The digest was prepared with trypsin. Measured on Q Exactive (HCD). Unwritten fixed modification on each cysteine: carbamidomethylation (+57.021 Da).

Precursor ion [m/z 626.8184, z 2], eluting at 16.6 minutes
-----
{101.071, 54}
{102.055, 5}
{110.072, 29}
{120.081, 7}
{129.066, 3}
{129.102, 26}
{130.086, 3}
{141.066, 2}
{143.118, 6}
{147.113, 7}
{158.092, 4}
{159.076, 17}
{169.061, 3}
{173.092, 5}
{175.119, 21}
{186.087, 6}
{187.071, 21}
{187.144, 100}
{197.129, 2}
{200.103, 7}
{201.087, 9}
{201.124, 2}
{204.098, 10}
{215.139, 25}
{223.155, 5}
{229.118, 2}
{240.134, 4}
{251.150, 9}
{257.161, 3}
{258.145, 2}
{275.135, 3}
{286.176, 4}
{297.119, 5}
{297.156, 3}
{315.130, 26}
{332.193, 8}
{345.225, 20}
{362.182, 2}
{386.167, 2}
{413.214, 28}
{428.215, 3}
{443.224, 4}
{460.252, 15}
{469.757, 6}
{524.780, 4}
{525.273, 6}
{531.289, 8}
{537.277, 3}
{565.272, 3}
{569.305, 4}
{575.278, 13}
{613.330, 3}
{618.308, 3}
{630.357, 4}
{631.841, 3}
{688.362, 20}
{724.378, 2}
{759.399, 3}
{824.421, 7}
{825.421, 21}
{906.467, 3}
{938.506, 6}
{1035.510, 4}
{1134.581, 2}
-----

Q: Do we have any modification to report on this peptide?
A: No modification to report.

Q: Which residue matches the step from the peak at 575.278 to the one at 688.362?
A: Here the gap is 113.084, a match for leucine or isoleucine (L/I) with its residue mass of 113.084.

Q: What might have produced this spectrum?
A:
  DAQLHLDDAVR (confidence 0.99)

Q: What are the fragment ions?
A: 101.071 = imm. Q | 110.072 = imm. H | 158.092 = y(1)-NH3 | 159.076 = a(2) | 169.061 = b(2)-H2O | 175.119 = y(1) | 187.071 = b(2) | 200.103 = AQ internal | 201.124 = LD-CO internal | 223.155 = LH-CO internal | 229.118 = LD internal | 251.150 = LH internal | 257.161 = y(2)-NH3 | 297.119 = b(3)-H2O | 315.130 = b(3) | 345.225 = y(3) | 413.214 = y(7)^2 | 428.215 = b(4) | 443.224 = y(4)-NH3 | 460.252 = y(4) | 469.757 = y(8)^2 | 524.780 = y(9)-H2O^2 | 525.273 = y(9)-NH3^2 | 537.277 = a(5) | 565.272 = b(5) | 569.305 = y(10)^2 | 575.278 = y(5) | 618.308 = precursor-NH3^2 | 688.362 = y(6) | 825.421 = y(7) | 938.506 = y(8)

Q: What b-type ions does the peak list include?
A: b2, b3, b4 and b5.

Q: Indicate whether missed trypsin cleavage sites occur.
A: None were missed.

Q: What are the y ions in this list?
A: y1, y3, y4, y5, y6, y7, y8 and y10.